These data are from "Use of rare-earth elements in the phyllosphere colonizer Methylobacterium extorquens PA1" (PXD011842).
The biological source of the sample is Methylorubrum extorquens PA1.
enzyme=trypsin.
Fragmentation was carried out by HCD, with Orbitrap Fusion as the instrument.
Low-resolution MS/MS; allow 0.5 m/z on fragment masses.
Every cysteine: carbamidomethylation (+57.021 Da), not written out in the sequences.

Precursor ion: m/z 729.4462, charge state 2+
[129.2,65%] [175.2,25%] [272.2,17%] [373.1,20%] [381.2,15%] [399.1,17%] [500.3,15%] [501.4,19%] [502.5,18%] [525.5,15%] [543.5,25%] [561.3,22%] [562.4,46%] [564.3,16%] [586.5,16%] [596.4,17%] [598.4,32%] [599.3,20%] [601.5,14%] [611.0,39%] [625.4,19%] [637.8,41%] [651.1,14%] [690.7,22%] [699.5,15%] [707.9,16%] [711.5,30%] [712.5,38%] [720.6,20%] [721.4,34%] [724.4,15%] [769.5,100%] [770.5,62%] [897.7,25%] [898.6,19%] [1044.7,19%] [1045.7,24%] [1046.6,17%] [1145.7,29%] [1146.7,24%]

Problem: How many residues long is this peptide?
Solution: Its length is 13 residues.

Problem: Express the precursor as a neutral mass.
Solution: The neutral mass is 1456.878 Da, from (m/z − 1.00728) × 2.

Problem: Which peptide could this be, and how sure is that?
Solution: ALKTFKPVTPSLR [99%]

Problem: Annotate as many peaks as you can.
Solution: y1 175.2, b5 561.3, y10-H2O^2 564.3, y11^2 637.8, precursor-H2O^2 720.6, precursor-NH3^2 721.4, y7 769.5, y7+i 770.5, y8 897.7, y8+i 898.6, y9 1044.7, y10 1145.7, y10+i 1146.7

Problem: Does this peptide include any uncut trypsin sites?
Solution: 1, namely after K3.

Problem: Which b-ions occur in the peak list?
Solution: b5.